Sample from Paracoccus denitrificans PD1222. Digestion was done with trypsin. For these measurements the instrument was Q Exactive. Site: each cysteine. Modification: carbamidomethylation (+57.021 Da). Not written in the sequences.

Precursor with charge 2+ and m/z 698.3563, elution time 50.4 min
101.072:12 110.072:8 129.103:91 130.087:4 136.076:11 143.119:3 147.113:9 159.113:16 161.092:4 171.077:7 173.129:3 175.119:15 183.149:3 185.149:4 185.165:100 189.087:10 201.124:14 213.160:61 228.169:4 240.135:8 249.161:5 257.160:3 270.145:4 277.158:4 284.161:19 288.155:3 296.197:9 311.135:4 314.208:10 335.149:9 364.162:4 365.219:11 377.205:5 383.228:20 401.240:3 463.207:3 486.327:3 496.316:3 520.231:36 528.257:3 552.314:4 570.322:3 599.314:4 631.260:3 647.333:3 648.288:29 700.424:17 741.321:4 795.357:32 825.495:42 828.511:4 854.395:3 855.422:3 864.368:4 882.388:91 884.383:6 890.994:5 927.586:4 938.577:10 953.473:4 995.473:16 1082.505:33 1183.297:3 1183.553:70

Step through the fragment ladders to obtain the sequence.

The precursor's neutral mass is 1394.698 Da, given m/z 698.3563 and charge 2+.

y series | from C-terminus | start H2O + H+ (19.018):
y1 175.119: +156.101 = R
y2 335.149: +160.030 = C(+57.02)
y3 463.207: +128.058 = Q
y4 520.231: +57.024 = G
y5 648.288: +128.057 = Q
y6 795.357: +147.069 = F
y7 882.388: +87.031 = S
y8 995.473: +113.085 = L/I
y9 1082.505: +87.032 = S
y10 1183.553: +101.048 = T
MH+ exceeds the last y ion by 212.15, corresponding to perhaps L/I + V (order unknown)

The b series goes from the N-terminus, and its starting value is a proton (1.007):
b2 213.160: +212.153 = perhaps L/I + V (order unknown)
b3 314.208: +101.048 = T
b4 401.240: +87.032 = S

Together the steps give [gap 212.153]TSLSFQGQCR, with each open stretch written as its mass. L stands for leucine or isoleucine, which have the same mass.

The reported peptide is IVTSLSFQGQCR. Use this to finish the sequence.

212.153 = IV (calculated 212.152)
The whole peptide comes to 1394.698 Da, against 1394.698 measured.

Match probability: 0.99
Labelled peaks:
imm Q	101.072
int. TS-CO	161.092
int. TS-H2O	171.077
int. VT-CO	173.129
y1+	175.119
a2+	185.165
int. TS	189.087
int. VT	201.124
b2+	213.160
int. VTS-H2O	270.145
int. VTS	288.155
b3-H2O+	296.197
b3+	314.208
y2+	335.149
b4-H2O+	383.228
b4+	401.240
y3+	463.207
b5-H2O+	496.316
y4+	520.231
y5-NH3+	631.260
y5+	648.288
y6+	795.357
y7+	882.388
y8+	995.473
y9+	1082.505
y10+	1183.553